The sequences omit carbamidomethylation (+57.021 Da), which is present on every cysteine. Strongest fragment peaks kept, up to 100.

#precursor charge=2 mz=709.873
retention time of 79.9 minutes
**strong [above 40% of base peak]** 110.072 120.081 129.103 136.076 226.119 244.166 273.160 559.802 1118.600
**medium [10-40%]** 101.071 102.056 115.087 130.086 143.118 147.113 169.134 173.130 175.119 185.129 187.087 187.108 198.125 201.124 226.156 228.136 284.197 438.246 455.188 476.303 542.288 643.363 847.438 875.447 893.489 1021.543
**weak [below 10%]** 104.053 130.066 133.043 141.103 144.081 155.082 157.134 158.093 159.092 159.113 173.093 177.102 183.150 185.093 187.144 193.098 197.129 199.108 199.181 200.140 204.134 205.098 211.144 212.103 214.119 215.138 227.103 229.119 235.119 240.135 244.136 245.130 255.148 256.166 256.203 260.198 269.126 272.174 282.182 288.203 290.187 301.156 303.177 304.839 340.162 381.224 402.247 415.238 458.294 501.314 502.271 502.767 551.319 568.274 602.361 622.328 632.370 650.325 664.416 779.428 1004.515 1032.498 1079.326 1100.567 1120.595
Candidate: WIPQNDLLGHPK with an M+1 precursor, probability 0.90
Chemical formula: C66H100N18O17; Cleavages seen: 8 of 11; Neutral mass: 1417.731 Da (M+1 peak); Order taken from the database: W1-I2, N5-D6
Ions assigned: y1 +K at 147.113 | y2 +P at 244.166 | y3 +H at 381.224 | y4 +G at 438.246 | y6 +LL at 664.416 | y8 +ND at 893.489 | y9 +Q at 1021.543 | y10 +P at 1118.600 | y10 2+ at 559.802 | y1-H2O at 129.103 | y1-NH3 at 130.086 | y2-H2O at 226.156 | y9-NH3 at 1004.515 | y9-H2O 2+ at 502.271 | y9-NH3 2+ at 502.767 | a2 at 272.174 | LLG internal at 284.197 | PQN internal at 340.162 | PQND internal at 455.188 | PQNDL internal at 568.274 | Imm-Q at 101.071 | Imm-H at 110.072 | Imm-W at 159.092

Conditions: Sample species: Homo sapiens. Experimental condition: material: liver tissue; method: LC-MS/MS, Q Exactive HF. Digestion protease: trypsin. Method used for fragmentation: HCD.